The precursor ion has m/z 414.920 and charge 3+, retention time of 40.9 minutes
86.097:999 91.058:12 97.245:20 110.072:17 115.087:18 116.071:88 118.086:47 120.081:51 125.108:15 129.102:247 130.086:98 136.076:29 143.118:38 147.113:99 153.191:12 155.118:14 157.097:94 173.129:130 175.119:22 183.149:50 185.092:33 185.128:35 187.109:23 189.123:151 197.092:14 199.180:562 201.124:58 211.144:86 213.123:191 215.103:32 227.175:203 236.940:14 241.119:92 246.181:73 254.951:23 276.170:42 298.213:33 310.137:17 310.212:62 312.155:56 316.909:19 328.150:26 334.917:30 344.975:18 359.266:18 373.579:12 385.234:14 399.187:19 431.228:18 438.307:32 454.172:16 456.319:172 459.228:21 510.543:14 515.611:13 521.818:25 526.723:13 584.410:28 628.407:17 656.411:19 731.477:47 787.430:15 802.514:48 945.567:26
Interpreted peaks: 86.097 -> immonium L/I | 120.081 -> immonium F | 129.102 -> y1-H2O | 130.086 -> y1-NH3 | 147.113 -> y1 | 157.097 -> int(SP-CO) | 173.129 -> a2 | 183.149 -> int(PL-CO) | 185.092 -> int(SP) | 187.109 -> int(E(me)A-CO) | 197.092 -> int(E(me)A-H2O) | 201.124 -> b2 | 211.144 -> int(PL) | 213.123 -> int(PE(me)-CO) | 215.103 -> int(E(me)A) | 241.119 -> int(PE(me)) | 246.181 -> y2 | 276.170 -> int(FK) | 310.137 -> int(SPE(me)-H2O) | 310.212 -> int(PLV) | 312.155 -> int(PE(me)A) | 328.150 -> int(SPE(me)) | 359.266 -> y3 | 399.187 -> int(SPE(me)A) | 438.307 -> y4-H2O | 456.319 -> y4 | 521.818 -> y9(2+) | 584.410 -> y5 | 731.477 -> y6 | 787.430 -> b7 | 802.514 -> y7 | 945.567 -> y8
Best candidate: ISPE(me)AFKPLVK 90%
Formula: C60H99N13O15
Theoretical neutral mass: 1241.7384 Da
Share of listed intensity explained: 66%
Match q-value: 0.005
From protein: Decorin (Dcn, Q01129)
Location: 115-125

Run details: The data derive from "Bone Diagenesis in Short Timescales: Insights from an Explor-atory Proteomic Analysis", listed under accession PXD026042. Organism(s): Rattus rattus. Recorded for this sample: material: limb bone; extract: acid-insoluble guanidine hydrochloride extract. Enzyme used for proteolysis: trypsin. Source instrument: Q Exactive HF.